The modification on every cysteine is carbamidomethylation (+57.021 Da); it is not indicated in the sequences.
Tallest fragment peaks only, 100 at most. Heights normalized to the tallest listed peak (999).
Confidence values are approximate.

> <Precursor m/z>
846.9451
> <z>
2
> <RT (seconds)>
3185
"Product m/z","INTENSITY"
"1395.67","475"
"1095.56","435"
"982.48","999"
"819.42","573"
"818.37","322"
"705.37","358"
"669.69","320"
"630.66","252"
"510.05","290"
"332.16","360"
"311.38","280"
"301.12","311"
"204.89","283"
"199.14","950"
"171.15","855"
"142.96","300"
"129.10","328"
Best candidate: VVVADNLYNSSAEALK - fairly high, 90%
PTMs: none; Molecular formula: C74H121N19O26; Calculated monoisotopic mass: 1691.8730 Da; Mass error: +1.6 ppm; Bond coverage: 6 of 15; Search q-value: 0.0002; From protein: UDP-glucose 4-epimerase (ASPBRDRAFT_190464, A0A1L9UZN8)
Assignments: 705.37 is y7, 819.42 is y8, 982.48 is y9, 1095.56 is y10, 1395.67 is y13, 199.14 is b2, 129.10 is y1-H2O, 171.15 is a2

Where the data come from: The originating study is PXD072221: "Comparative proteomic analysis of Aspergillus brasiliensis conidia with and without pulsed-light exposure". This one is from Aspergillus brasiliensis CBS 101740. Sample details: strain: CBS 101740; material: conidia; treatment: pulsed light; dose: 1.24 J/cm2. Protease: trypsin. The peptides were measured on Q Exactive HF.